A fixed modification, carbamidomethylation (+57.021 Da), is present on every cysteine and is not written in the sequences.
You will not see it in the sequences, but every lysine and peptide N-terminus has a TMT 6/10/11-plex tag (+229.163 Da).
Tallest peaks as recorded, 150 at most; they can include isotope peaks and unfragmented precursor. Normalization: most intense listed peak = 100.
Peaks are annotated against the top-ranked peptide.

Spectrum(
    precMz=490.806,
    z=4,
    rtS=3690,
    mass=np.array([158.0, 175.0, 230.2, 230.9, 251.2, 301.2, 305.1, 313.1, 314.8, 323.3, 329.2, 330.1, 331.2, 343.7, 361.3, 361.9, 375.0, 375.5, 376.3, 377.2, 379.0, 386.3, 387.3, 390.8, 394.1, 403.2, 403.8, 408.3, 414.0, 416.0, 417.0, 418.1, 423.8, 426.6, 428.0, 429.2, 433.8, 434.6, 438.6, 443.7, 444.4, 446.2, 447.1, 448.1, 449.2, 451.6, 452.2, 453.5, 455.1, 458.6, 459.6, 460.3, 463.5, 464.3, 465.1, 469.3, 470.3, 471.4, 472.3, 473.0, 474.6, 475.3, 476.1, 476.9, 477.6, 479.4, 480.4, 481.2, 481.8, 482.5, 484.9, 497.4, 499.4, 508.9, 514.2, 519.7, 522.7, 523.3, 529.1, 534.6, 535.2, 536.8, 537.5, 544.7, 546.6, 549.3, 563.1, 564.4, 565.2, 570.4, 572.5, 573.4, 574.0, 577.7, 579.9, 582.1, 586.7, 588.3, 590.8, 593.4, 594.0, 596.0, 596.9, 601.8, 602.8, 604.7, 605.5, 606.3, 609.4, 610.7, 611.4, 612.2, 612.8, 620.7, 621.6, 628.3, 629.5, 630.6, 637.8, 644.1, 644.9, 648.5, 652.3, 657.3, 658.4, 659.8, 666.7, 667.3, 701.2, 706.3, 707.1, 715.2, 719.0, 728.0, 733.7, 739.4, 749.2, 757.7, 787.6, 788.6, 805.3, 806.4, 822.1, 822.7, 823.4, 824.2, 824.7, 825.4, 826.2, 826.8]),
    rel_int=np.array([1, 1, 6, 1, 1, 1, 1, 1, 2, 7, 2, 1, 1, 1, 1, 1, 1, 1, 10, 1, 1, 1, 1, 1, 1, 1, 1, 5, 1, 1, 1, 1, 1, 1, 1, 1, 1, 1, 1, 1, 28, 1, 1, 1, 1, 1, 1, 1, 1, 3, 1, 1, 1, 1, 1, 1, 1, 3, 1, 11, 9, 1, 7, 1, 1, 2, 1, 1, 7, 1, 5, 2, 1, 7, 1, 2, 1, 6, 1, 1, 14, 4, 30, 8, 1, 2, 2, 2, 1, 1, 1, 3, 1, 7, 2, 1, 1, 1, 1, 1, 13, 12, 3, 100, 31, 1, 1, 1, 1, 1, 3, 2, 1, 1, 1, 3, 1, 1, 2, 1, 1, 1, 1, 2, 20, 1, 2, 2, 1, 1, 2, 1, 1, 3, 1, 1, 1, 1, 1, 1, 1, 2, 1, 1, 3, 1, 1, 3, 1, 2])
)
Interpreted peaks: 323.3: y3^2; 376.3: y1; 377.2: y1 isotope; 408.3: b3^2; 444.4: y5^2; 471.4: y2-H2O; 472.3: y2-H2O isotope; 473.0: b4^2; 508.9: y6^2; 537.5: b5^2; 544.7: y9^3; 573.4: y7^2; 594.0: b6^2; 637.8: y8^2; 658.4: b7^2 or a2
Putative peptide: VKEEEIERLK, 0.99
PTMs: only the fixed ones | Formula: C79[13C]12H157N18[15N]3O25 | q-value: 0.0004 | Precursor neutral mass: 1959.195 Da | Stretches of unproven order: R8-L9

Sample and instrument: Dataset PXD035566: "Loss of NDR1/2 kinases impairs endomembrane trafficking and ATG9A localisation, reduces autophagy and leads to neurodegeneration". organism=Mus musculus. Sample details: strain: C57BL/6J background; material: hippocampus; time: postnatal day 20; extract: total proteome (phospho-enrichment flow-through), high-pH reversed-phase fraction; tmt mix: 5 control and 5 Ndr1/2 double knockout hippocampi; fraction: high-pH fraction 4. Proteins were subjected to digestion with trypsin. Mass spectrometer: Orbitrap Eclipse. Fragmentation method: CID. Expect fragment mass errors of up to 0.5 m/z.